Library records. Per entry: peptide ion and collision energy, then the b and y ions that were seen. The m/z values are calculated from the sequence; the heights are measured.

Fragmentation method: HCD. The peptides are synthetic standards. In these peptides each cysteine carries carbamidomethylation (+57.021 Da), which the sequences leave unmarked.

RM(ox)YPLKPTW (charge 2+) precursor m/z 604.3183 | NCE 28
[
	205.0972 <700> "y1"
	304.1438 <200> "b2"
	306.1448 <1400> "y2"
	403.1976 <9702> "y3"
	451.7495 <2000> "b7^2"
	467.2071 <900> "b3"
	502.2733 <2600> "b8^2"
	531.2925 <800> "y4"
	677.3439 <2300> "b5"
	741.4294 <6899> "y6"
	805.4389 <10000> "b6"
	1003.5394 <100> "b8"
]

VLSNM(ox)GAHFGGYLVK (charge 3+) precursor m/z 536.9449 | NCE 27
[
	147.1128 <500> "y1"
	213.1598 <1400> "b2"
	246.1812 <300> "y2"
	524.7823 <200> "y10^2"
	598.3000 <500> "y11^2"
	636.3715 <300> "y6"
	655.3215 <700> "y12^2"
	698.8375 <10000> "y13^2"
	755.3796 <2600> "y14^2"
	783.4399 <300> "y7"
	920.4988 <300> "y8"
	1048.5575 <200> "y10"
	1250.5623 <200> "b12"
]

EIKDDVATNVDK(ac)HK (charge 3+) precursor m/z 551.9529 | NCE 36
[
	147.1128 <1600> "y1"
	227.6423 <600> "y3^2"
	243.1339 <200> "b2"
	284.1717 <5801> "y2"
	285.1557 <400> "y4^2"
	334.6899 <800> "y5^2"
	386.1978 <100> "b7^2"
	391.7114 <200> "y6^2"
	442.2352 <800> "y7^2"
	454.2773 <5601> "y3"
	477.7538 <100> "y8^2"
	486.2558 <200> "b4"
	569.3042 <10000> "y4"
	601.2828 <2300> "b5"
	668.3726 <5801> "y5"
	700.3512 <2000> "b6"
	706.3624 <1100> "y12^2"
	754.3730 <200> "b13^2"
	771.3883 <800> "b7"
	782.4155 <5601> "y6"
	872.4360 <200> "b8"
	883.4632 <4099> "y7"
	954.5003 <1801> "y8"
	986.4789 <300> "b9"
]

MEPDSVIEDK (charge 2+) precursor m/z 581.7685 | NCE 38
[
	147.1128 <4395> "y1"
	261.0904 <6060> "b2"
	262.1397 <9697> "y2"
	391.1823 <5605> "y3"
	451.7269 <4697> "y8^2"
	504.2664 <10000> "y4"
	603.3348 <2273> "y5"
	690.3668 <8184> "y6"
	805.3938 <8335> "y7"
	902.4465 <8789> "y8"
	1031.4891 <303> "y9"
]

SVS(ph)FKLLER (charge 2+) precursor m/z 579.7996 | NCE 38
[
	175.1190 <3401> "y1"
	187.1077 <1000> "b2"
	304.1616 <1100> "y2"
	329.7159 <600> "y5^2"
	354.1061 <200> "b3"
	403.2502 <500> "y6^2"
	417.2456 <3601> "y3"
	530.3297 <10000> "y4"
	658.4246 <5498> "y5"
	805.4930 <5098> "y6"
	972.4914 <200> "y7"
]

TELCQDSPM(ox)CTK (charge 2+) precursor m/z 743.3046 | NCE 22
[
	147.1128 <500> "y1"
	231.0975 <3799> "b2"
	248.1605 <600> "y2"
	344.1816 <2200> "b3"
	408.1911 <1000> "y3"
	491.7021 <100> "y8^2"
	504.2122 <1600> "b4"
	555.2265 <200> "y4"
	571.7174 <3401> "y9^2"
	628.2594 <10000> "y10^2"
	632.2708 <1000> "b5"
	652.2793 <3899> "y5"
	692.7807 <300> "y11^2"
	739.3113 <3301> "y6"
	747.2978 <1500> "b6"
	834.3298 <1300> "b7"
	854.3383 <3301> "y7"
	982.3969 <3601> "y8"
	1078.4180 <700> "b9"
	1142.4275 <3899> "y9"
	1238.4486 <400> "b10"
	1255.5116 <2000> "y10"
	1339.4963 <400> "b11"
]